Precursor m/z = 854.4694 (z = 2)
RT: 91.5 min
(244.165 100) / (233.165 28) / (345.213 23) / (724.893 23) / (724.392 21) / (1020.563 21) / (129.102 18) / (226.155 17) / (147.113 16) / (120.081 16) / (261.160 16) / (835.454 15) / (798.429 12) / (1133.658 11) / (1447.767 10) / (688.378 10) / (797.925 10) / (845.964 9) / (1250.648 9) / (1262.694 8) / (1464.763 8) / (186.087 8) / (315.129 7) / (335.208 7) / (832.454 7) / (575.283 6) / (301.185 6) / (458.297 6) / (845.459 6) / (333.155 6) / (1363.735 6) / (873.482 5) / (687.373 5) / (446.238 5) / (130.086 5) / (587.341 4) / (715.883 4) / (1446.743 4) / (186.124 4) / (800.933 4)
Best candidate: LFGQELK[Carbamidomethyl]FTEITPK
Certainty: likely, 75%
Competing matches: another sequence or form (unlikely, 25%)
What each peak is:
imm. F: 120.081
y1-H2O: 129.102
y1-NH3: 130.086
y1: 147.113
internal GQ: 186.087
y2-H2O: 226.155
a2: 233.165
y2: 244.165
b2: 261.160
internal GQE: 315.129
internal FGQ: 333.155
y3: 345.213
b4: 446.238
y4: 458.297
b5: 575.283
y5: 587.341
y11-NH3²⁺: 687.373
y12-NH3²⁺: 715.883
y12²⁺: 724.392
y12²⁺ iso1: 724.893
y13²⁺: 797.925
y13²⁺ iso1: 798.429
y7: 835.454
precursor-H2O²⁺: 845.459
precursor-NH3²⁺: 845.964
b7: 873.482
b8: 1020.563
y9: 1133.658
b10: 1250.648
y10: 1262.694
b11: 1363.735
b12-H2O: 1446.743
y12: 1447.767
b12: 1464.763

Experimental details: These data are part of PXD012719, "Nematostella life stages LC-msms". organism=Nematostella vectensis. The digestion used trypsin. The peptide ions were fragmented by HCD; the mass spectrometer was Q Exactive.